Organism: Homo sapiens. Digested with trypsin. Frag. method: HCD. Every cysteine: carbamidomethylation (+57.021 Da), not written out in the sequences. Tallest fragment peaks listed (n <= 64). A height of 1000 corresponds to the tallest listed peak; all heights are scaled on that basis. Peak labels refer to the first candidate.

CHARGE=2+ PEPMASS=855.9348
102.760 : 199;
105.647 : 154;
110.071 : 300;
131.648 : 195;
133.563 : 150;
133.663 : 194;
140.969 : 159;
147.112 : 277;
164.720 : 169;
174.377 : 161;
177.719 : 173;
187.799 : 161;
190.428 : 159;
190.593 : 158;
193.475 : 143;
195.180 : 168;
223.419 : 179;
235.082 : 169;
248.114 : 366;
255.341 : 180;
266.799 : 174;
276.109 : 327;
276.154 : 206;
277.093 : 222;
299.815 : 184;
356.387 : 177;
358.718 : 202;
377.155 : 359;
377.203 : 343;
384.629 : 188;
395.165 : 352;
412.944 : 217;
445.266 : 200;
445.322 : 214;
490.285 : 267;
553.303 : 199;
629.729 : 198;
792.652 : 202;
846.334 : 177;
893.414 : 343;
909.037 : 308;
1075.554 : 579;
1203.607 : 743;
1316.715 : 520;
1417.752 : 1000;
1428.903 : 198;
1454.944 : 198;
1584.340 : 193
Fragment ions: 1417.752 -> y12, 1203.607 -> y10, 1075.554 -> y9, 1316.715 -> y11, 377.155 -> b3-H2O, 395.165 -> b3, 377.203 -> y3, 893.414 -> b7, 276.109 -> b2-H2O, 110.071 -> imm(H), 147.112 -> y1, 490.285 -> y4, 277.093 -> b2-NH3, 276.154 -> y2
What it could be:
1. [Acetyl]-NHTLQEQVTQLTEK	0.99
Elemental formula: C72H119N21O27; Monoisotopic mass: 1709.8584 Da; Error: -2.0 ppm